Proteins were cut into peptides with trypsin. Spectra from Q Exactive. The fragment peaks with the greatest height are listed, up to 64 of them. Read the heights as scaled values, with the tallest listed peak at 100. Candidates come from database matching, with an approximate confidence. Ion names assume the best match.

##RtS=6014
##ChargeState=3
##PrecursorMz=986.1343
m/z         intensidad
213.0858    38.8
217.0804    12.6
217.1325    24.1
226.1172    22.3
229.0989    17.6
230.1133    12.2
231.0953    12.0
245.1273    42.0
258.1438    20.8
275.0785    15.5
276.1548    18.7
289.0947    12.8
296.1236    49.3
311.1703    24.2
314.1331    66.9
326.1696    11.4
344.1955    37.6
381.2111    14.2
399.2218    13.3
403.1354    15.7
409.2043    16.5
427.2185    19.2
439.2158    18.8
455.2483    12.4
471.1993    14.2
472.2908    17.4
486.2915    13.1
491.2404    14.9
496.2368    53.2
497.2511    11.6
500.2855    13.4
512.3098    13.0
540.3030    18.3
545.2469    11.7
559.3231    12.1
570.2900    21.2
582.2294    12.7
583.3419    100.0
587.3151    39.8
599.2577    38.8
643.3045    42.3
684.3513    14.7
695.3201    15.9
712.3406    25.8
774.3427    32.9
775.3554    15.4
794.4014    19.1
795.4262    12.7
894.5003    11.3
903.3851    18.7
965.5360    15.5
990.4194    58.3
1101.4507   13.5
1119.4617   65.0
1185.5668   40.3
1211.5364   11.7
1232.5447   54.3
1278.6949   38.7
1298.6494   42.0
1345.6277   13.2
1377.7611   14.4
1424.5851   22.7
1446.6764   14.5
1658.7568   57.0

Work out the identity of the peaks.
b2-H2O (226.12); y2-H2O (258.14); y2 (276.15); internal-C[Carbamidomethyl]GA (289.09); internal-PDT-H2O (296.12); internal-PVN (311.17); internal-PDT (314.13); internal-LPD (326.17); internal-PFV (344.20); internal-NC[Carbamidomethyl]GA (403.14); internal-LPDT (427.22); y3 (439.22); internal-PVNC[Carbamidomethyl] (471.20); internal-KPFV (472.29); y4 (496.24); internal-PDTLL (540.30); a5 (559.32); b5-NH3 (570.29); b5 (587.32); internal-PVNC[Carbamidomethyl]GA (599.26); y5 (643.30); y6 (774.34); y7 (903.39); y8 (990.42); y9-H2O (1101.45); y9 (1119.46); b11 (1185.57); y10 (1232.54); b12 (1298.65); y11 (1345.63); y12 (1446.68); y14 (1658.76)

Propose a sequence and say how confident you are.
DKPFVPVNC[Carbamidomethyl]GALPDTLLESEMFGYEK - secure, 99%